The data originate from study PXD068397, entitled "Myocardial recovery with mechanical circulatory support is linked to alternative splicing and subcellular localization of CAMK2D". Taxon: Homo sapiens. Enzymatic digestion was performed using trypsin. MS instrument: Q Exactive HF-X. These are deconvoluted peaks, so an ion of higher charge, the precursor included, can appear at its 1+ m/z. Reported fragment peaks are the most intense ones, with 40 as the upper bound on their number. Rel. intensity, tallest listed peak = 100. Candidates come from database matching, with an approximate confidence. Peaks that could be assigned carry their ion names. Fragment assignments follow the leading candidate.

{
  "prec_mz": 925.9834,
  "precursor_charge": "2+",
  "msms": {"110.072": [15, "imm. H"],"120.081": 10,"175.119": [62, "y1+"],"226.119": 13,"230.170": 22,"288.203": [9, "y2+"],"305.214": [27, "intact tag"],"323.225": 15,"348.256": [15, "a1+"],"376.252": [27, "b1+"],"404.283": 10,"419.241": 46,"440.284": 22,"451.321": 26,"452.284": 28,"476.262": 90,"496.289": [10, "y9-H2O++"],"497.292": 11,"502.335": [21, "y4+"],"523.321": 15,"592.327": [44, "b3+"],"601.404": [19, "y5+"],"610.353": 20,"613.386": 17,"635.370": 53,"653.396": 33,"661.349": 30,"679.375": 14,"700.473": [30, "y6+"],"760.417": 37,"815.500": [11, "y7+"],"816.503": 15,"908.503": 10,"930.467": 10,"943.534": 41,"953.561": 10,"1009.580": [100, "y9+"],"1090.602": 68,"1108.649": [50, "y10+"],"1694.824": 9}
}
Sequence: [TMTpro]-ATDC[Trioxidation]VGHDVVTLLR
Match confidence: 0.90
Runners-up: none found
Molecular formula: C71[13C]7H132N20[15N]2O27S
Mass error: -0.3 ppm
Share of listed intensity explained: 39%
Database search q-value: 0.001
Taxon: Homo sapiens
Precursor neutral mass: 1849.952 Da